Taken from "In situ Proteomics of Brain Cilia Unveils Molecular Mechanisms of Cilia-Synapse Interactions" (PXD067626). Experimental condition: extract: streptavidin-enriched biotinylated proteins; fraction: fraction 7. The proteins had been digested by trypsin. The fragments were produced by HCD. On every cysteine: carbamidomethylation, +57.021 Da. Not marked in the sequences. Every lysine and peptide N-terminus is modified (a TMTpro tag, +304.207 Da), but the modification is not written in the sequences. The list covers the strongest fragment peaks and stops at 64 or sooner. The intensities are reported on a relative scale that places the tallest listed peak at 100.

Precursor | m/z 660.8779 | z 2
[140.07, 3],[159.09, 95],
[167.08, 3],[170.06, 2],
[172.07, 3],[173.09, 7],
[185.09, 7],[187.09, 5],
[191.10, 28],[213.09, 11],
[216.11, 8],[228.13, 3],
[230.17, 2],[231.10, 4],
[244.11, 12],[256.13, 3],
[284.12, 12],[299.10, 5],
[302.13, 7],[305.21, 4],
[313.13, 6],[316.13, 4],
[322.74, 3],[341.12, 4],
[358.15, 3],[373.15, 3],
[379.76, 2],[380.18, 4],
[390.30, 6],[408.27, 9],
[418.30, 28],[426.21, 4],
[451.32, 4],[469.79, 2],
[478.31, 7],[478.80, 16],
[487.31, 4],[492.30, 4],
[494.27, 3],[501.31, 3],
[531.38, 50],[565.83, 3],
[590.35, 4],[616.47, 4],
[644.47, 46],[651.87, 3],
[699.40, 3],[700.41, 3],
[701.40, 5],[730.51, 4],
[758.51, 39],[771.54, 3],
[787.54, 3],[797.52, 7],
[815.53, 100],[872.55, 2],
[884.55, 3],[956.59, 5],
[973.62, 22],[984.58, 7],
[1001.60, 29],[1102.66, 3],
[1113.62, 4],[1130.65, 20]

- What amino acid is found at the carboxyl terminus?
  Alanine [A].

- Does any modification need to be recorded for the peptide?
  No modifications to list.

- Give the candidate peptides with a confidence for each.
    LLLNGWETA [high]

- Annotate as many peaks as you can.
  imm(W)	159.09
internal NG	172.07
y2-H2O	173.09
y2	191.10
internal ET-H2O	213.09
internal GW-CO	216.11
internal LN	228.13
internal ET	231.10
internal GW	244.11
y3-H2O	302.13
whole tag	305.21
internal WE	316.13
internal NGW	358.15
internal GWE	373.15
a1	390.30
b1	418.30
b2	531.38
a3	616.47
b3	644.47
parent-H2O++	651.87
a4	730.51
b4	758.51
a5	787.54
b5-H2O	797.52
b5	815.53
a6	973.62
b6-NH3	984.58
b6	1001.60
a7	1102.66
b7-NH3	1113.62
b7	1130.65